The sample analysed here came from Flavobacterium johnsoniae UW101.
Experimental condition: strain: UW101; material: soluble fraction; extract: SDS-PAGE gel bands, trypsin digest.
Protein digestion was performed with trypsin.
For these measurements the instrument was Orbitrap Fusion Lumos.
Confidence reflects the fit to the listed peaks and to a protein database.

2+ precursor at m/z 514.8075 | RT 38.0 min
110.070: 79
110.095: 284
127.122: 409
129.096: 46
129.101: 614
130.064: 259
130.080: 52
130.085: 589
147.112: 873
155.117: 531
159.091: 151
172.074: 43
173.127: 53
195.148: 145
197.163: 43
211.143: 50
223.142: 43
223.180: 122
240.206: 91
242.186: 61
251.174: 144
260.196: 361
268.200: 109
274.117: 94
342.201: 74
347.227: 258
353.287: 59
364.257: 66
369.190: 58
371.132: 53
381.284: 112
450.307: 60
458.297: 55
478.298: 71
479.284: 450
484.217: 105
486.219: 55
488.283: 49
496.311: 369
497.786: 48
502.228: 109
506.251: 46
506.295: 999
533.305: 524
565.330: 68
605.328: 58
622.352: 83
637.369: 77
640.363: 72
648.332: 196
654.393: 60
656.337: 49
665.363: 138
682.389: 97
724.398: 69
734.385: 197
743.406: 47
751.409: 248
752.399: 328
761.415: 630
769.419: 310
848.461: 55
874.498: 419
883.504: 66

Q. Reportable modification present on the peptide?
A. Yes. On the peptide: an acetaldehyde adduct on the N-terminus.

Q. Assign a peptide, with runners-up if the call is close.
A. [+26.0157]-KLLDWSLK
Estimated confidence: 0.90

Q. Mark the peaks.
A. 127.122 a1 | 129.101 y1-H2O | 130.085 y1-NH3 | 147.112 y1 | 155.117 b1 | 159.091 imm. W | 240.206 a2 | 242.186 y2-H2O | 251.174 b2-NH3 | 260.196 y2 | 268.200 b2 | 274.117 internal WS | 342.201 internal LLD | 347.227 y3 | 353.287 a3 | 364.257 b3-NH3 | 381.284 b3 | 478.298 b4-H2O | 479.284 b4-NH3 | 496.311 b4 | 502.228 internal LDWS | 506.295 p-NH3++ | 533.305 y4 | 648.332 y5 | 654.393 a5 | 665.363 b5-NH3 | 682.389 b5 | 743.406 y6-H2O | 751.409 b6-H2O | 752.399 b6-NH3 | 761.415 y6 | 769.419 b6 | 874.498 y7

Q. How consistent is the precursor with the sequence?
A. The computed m/z is 514.8106; the error is therefore -6.0 ppm.